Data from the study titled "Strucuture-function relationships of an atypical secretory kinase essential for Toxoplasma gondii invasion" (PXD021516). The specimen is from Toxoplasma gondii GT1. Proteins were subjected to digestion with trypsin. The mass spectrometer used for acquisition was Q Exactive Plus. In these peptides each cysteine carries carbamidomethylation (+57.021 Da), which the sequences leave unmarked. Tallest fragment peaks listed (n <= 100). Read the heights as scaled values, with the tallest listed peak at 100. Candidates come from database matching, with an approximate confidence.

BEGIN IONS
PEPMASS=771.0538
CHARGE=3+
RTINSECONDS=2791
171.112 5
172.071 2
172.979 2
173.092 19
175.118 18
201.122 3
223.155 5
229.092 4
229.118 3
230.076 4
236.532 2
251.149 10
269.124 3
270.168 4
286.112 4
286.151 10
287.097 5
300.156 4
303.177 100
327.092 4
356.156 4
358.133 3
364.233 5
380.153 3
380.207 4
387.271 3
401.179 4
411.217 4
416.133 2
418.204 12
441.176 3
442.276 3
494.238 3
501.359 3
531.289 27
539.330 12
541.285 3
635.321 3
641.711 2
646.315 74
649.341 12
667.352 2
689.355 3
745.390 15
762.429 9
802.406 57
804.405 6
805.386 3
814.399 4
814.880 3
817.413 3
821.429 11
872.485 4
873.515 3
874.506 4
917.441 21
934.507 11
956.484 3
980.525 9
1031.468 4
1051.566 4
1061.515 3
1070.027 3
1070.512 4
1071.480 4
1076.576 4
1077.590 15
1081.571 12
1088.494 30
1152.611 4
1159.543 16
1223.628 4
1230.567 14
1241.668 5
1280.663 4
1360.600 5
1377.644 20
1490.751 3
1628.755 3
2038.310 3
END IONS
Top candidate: TANNGLIHIFAAGNDGVDIDQR (very strong, 99%)
Mods: none
Mass error: +1.9 ppm
Explained intensity: 79%
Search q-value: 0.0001
Stretches of unproven order: T1-A2, G5-I7
Fragment ions:
175.118  y1
303.177  y2
418.204  y3
531.289  y4
646.315  y5
745.390  y6
802.406  y7
917.441  y8
1031.468  y9
1088.494  y10
1159.543  y11
1230.567  y12
1377.644  y13
1490.751  y14
814.399  y15²⁺
1070.027  y20²⁺
173.092  b2
401.179  b4
821.429  b8
411.217  b8²⁺
934.507  b9
1081.571  b10
541.285  b10²⁺
1152.611  b11
1280.663  b13
286.151  y2-NH3
1071.480  y10-NH3
1360.600  y13-NH3
805.386  y15-H2O²⁺
1061.515  y20-NH3²⁺
269.124  b3-H2O
441.176  b5-NH3
667.352  b7-NH3
804.405  b8-NH3
689.355  b14-NH3²⁺
171.112  internal-GL
172.071  internal-NG
201.122  internal-DI-CO
223.155  internal-IH-CO
229.092  internal-NN
229.118  internal-DI
230.076  internal-ND
251.149  internal-IH
286.112  internal-NNG
287.097  internal-GND
358.133  internal-AGND
364.233  internal-LIH